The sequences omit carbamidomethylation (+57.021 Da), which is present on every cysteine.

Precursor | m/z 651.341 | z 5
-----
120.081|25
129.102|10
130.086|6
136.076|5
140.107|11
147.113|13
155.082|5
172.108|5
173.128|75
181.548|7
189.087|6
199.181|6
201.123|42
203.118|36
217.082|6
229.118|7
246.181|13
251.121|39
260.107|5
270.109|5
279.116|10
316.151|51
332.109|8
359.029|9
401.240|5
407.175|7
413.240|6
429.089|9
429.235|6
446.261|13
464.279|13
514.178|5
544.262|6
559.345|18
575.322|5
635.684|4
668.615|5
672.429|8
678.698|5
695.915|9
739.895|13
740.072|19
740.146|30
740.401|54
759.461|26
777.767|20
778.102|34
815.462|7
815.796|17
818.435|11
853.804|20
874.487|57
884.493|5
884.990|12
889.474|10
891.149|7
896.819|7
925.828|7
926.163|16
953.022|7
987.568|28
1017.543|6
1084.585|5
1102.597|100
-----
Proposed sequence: FMQASEDLLK[+56.0262]EHYVDLKDRPFFAGLVK (confidence 70%)
Observed mass: 3251.669 Da
Ions assigned:
- imm(F), 120.081
- y1-H2O, 129.102
- y1-NH3, 130.086
- imm(Y), 136.076
- y1, 147.113
- y2, 246.181
- a2, 251.121
- b2, 279.116
- int. SED, 332.109
- b3, 407.175
- y12³⁺, 464.279
- y10²⁺, 575.322
- y16³⁺, 635.684
- y17³⁺, 678.698
- y12²⁺, 695.915
- y18³⁺, 740.072
- y19³⁺, 777.767
- y19³⁺ iso1, 778.102
- y20³⁺, 815.462
- y20³⁺ iso1, 815.796
- y21³⁺, 853.804
- y15²⁺, 884.493
- y22³⁺, 896.819
- y23³⁺, 925.828
- y23³⁺ iso1, 926.163
- y16²⁺, 953.022
- y17²⁺, 1017.543

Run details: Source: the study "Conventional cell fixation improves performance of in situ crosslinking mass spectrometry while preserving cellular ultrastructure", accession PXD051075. Species in the dataset: Escherichia coli and Homo sapiens. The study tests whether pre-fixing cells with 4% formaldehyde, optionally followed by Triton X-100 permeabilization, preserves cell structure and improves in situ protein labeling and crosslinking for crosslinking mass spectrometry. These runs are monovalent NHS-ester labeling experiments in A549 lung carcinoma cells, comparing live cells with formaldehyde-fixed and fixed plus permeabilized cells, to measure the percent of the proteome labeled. Sample conditions: strain: A549; material: cells; treatment: no fixation; dose: 1 mM labeling reagent; time: 30 min labeling; medium: Ham's F-12K with 10% FBS. Digest: trypsin. Fragmentation was carried out by HCD, with Orbitrap Eclipse as the instrument.